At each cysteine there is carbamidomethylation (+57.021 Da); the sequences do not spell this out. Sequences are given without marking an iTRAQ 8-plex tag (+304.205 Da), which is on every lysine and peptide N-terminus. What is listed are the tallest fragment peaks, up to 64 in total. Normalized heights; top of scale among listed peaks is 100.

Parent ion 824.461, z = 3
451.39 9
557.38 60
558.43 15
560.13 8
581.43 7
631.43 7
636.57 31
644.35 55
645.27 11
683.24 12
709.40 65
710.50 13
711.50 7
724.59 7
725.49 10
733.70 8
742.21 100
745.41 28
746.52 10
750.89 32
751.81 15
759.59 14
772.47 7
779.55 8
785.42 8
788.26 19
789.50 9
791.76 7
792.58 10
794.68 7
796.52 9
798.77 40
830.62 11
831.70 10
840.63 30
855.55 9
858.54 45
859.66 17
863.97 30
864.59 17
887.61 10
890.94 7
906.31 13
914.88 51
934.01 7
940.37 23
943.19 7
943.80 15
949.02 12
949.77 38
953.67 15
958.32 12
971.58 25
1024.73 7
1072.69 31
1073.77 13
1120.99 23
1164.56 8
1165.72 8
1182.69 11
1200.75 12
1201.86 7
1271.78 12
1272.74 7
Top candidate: NLQVALEQAQTILTSPEVGR
Probability: 99%
Modifications: only the fixed ones
Molecular formula: C100[13C]7H183N30[15N]O35
Calculated mass: 2470.3698 Da
Backbone bonds with an ion: 9 of 19
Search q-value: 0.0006
Source protein: Spectrin repeat containing nuclear envelope protein 1 (Syne1, A0ABK0LEP2)
Precursor neutral mass: 2470.361 Da
Order not fixed by the main ion series: N1-V4, L6-Q8, A9-T11, P16-V18, G19-R20
Peak assignments:
451.39 9 unknown
557.38 60 y5
558.43 15 y5 isotope
560.13 8 unknown
581.43 7 unknown
631.43 7 unknown
636.57 31 y12++
644.35 55 y6
645.27 11 y6 isotope
683.24 12 unknown
709.40 65 unknown
710.50 13 unknown
711.50 7 unknown
724.59 7 unknown
725.49 10 unknown
733.70 8 unknown
742.21 100 b11-H2O++
745.41 28 y7
746.52 10 y7 isotope
750.89 32 b11++
751.81 15 unknown
759.59 14 b4
772.47 7 unknown
779.55 8 unknown
785.42 8 unknown
788.26 19 unknown
789.50 9 unknown
791.76 7 unknown
792.58 10 unknown
794.68 7 unknown
796.52 9 unknown
798.77 40 b12-H2O++
830.62 11 b5
831.70 10 unknown
840.63 30 unknown
855.55 9 unknown
858.54 45 y8
859.66 17 y8 isotope
863.97 30 b13++
864.59 17 unknown
887.61 10 unknown
890.94 7 unknown
906.31 13 unknown
914.88 51 b14++
934.01 7 unknown
940.37 23 unknown
943.19 7 unknown
943.80 15 unknown
949.02 12 unknown
949.77 38 unknown
953.67 15 y9-H2O
958.32 12 b15++
971.58 25 y9
1024.73 7 unknown
1072.69 31 y10 or b7
1073.77 13 unknown
1120.99 23 b18++
1164.56 8 unknown
1165.72 8 unknown
1182.69 11 y11-H2O or b8-H2O
1200.75 12 y11 or b8
1201.86 7 unknown
1271.78 12 y12 or b9
1272.74 7 unknown

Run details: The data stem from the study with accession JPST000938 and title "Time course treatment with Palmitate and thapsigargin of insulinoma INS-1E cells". Sample source (organism): Rattus rattus. Sample conditions: material: INS-1E insulinoma cells; strain: INS-1E. Digestion was done with trypsin. Mass spectrometer LTQ Orbitrap Velos, fragmentation CID. Fragment masses are of low resolution, good to about 0.5 m/z.